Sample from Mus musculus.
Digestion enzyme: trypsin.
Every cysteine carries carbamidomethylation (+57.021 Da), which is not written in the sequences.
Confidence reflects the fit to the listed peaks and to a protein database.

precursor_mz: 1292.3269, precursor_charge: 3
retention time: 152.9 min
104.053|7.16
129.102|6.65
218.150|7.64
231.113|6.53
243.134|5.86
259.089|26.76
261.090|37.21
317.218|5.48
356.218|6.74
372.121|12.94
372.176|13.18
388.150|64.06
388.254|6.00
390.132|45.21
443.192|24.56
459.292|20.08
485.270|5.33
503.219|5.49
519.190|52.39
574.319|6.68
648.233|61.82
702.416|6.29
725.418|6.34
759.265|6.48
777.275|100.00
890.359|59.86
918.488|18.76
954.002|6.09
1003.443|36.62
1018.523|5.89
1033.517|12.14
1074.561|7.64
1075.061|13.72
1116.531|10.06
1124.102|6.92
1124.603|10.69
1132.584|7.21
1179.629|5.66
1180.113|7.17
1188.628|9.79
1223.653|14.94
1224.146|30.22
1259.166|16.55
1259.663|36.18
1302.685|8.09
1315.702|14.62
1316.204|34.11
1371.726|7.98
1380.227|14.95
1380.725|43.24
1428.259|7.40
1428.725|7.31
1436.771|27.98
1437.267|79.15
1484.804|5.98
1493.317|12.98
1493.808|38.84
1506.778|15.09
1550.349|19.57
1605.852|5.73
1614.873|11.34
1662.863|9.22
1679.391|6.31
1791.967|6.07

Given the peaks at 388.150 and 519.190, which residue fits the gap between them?
The match is methionine (M): gap 131.040, residue mass 131.040.

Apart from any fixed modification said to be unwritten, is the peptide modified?
Yes, report cyclisation to pyroglutamate on the N-terminus.

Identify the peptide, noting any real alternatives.
[Gln->pyro-Glu]-QFEMEELILELAAQVLEDKGVGFGLVDSEKDAAVAK
Estimated probability: 0.99

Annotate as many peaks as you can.
218.150  y2
317.218  y3
388.254  y4
459.292  y5
574.319  y6
702.416  y7
918.488  y9
1033.517  y10
1132.584  y11
1302.685  y13
1506.778  y15
1605.852  y16
1662.863  y17
1074.561  y21²⁺
1124.102  y22²⁺
1223.653  y24²⁺
1259.166  y25²⁺
1315.702  y26²⁺
1380.227  y27²⁺
1436.771  y28²⁺
1493.317  y29²⁺
388.150  b3
519.190  b4
648.233  b5
777.275  b6
890.359  b7
1003.443  b8
1116.531  b9
129.102  y1-H2O
1428.259  y28-NH3²⁺
1484.804  y29-NH3²⁺
759.265  b6-H2O
231.113  a2
243.134  EL internal
261.090  EM internal
356.218  ELI internal
372.121  EME-H2O internal
372.176  EEL internal
390.132  EME internal
503.219  MEEL internal
104.053  immonium M
1075.061  y21²⁺+i
1124.603  y22²⁺+i
1224.146  y24²⁺+i
1259.663  y25²⁺+i
1316.204  y26²⁺+i
1380.725  y27²⁺+i
1437.267  y28²⁺+i
1493.808  y29²⁺+i